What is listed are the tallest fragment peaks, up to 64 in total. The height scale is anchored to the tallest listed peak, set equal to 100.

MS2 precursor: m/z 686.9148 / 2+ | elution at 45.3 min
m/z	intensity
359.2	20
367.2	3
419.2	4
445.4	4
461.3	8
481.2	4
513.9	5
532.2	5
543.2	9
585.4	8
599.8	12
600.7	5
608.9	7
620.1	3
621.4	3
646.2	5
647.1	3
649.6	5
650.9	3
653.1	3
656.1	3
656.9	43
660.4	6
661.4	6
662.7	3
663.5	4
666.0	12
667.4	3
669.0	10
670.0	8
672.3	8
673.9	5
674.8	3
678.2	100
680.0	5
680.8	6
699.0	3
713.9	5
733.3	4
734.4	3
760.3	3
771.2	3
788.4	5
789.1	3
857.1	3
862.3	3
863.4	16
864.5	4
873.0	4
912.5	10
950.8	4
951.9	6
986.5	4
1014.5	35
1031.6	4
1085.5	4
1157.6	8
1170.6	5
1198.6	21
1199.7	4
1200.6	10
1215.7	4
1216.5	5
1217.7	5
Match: (tmtpro)-RVEVPEALR [85%] / anything else [15%]
Modifications: a TMTpro tag on the N-terminus | Calculated monoisotopic mass: 1371.8159 Da | Error: -0.6 ppm | Share of listed intensity explained: 46% | Cleavages seen: 4 of 8 | Protein match: Leiomodin-2 (LMOD2, Q6P5Q4) | Organism: Homo sapiens | Measured neutral mass: 1371.815 Da
Explained peaks:
- y3, 359.2
- y5, 585.4
- y8, 912.5
- b1, 461.3
- b4, 788.4
- b6, 1014.5
- b8, 1198.6
- b8++, 599.8
- b2-NH3, 543.2
- b3-NH3, 672.3
- a3, 661.4
- precursor-H2O++, 678.2
- b8 isotope, 1199.7

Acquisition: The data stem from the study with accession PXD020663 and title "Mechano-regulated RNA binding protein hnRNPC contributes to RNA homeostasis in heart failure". Species sampled: Homo sapiens. FASP tryptic digestion, TMTpro 16-plex or TMT 10-plex labelling, basic reversed-phase prefractionation into 10 concatenated fractions, nanoLC on C18 Orbitrap Fusion Lumos, data-dependent SPS-MS3 reporter quantitation. For digestion, trypsin was used. MS2 spectra: CID, acquired on Orbitrap Fusion Lumos. Fragments were measured at unit resolution, so match them within 0.5 m/z.